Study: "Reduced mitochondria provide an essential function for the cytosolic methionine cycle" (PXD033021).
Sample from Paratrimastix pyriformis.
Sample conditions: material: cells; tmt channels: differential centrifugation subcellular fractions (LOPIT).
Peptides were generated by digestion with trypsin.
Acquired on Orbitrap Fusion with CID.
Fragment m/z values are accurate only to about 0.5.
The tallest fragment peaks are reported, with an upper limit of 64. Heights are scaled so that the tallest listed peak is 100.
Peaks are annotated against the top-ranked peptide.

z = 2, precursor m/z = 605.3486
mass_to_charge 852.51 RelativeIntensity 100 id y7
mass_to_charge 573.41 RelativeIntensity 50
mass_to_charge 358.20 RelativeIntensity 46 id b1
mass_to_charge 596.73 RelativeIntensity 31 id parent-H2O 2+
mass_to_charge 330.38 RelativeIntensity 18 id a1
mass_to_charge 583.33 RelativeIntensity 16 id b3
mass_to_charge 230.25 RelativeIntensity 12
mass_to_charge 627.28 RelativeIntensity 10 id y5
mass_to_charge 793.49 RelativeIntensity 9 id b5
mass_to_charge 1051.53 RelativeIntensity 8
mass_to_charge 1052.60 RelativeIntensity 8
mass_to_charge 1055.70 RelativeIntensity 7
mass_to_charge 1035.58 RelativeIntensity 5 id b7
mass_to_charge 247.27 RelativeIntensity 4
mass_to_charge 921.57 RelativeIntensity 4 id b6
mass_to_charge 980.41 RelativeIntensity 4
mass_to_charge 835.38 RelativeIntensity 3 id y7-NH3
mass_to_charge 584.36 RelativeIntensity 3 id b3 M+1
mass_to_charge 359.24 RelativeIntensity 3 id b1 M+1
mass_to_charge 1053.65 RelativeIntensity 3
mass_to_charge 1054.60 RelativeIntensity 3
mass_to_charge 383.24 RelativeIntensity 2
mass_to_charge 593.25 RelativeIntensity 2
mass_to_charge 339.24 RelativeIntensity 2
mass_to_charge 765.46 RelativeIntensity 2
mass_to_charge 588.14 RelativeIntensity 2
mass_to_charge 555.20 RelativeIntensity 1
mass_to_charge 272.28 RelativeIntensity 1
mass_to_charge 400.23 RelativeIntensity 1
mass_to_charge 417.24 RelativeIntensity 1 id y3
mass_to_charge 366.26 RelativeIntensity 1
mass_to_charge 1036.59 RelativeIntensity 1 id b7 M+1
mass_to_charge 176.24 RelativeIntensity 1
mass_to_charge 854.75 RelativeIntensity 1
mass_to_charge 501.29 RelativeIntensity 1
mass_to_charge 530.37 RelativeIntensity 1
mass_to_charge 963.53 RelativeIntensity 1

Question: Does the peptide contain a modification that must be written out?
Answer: Yes: a TMT 6/10/11-plex tag on the N-terminus.

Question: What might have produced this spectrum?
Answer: [TMT6plex]-QPQPIQNR (99%)

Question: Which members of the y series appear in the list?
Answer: y3, y5 and y7.

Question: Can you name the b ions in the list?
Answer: b1, b3, b5, b6 and b7.